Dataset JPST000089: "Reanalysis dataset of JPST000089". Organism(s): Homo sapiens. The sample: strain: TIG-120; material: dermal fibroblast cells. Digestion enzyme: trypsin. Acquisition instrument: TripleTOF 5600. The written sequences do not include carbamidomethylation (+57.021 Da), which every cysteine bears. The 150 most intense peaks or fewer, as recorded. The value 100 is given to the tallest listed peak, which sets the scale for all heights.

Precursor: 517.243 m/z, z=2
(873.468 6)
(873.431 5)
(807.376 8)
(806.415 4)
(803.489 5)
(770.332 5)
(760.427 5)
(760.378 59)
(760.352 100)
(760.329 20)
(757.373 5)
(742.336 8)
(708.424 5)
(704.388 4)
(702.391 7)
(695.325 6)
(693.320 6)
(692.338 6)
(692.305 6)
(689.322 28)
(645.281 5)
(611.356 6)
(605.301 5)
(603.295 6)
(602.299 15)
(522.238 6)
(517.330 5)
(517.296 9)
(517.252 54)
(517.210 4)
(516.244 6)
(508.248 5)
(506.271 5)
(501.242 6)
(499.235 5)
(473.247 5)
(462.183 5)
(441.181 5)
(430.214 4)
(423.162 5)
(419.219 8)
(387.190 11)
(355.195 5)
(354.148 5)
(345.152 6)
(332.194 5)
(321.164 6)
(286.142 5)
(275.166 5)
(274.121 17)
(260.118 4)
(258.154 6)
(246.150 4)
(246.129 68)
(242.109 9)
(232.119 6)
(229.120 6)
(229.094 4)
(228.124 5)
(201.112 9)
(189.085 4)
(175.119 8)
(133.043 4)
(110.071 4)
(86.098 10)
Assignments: 175.12 y1, 501.24 y3, 602.30 y4, 689.32 y5, 760.35 y6, 873.43 y7, 274.12 b2, 345.15 b3, 742.34 y6-H2O, 133.04 a1, 246.13 a2, 189.09 internal-ST, 86.10 L/I immonium
Plausible peptides: {"CIASTYYR": 0.99}
Matched intensity: 40%
Cleavages seen: 6 of 7
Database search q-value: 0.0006
Protein: Ras-related protein Rab-34 (RAB34, Q9BZG1)
Location: 116-123
Taxon: Homo sapiens
Stretches of unproven order: none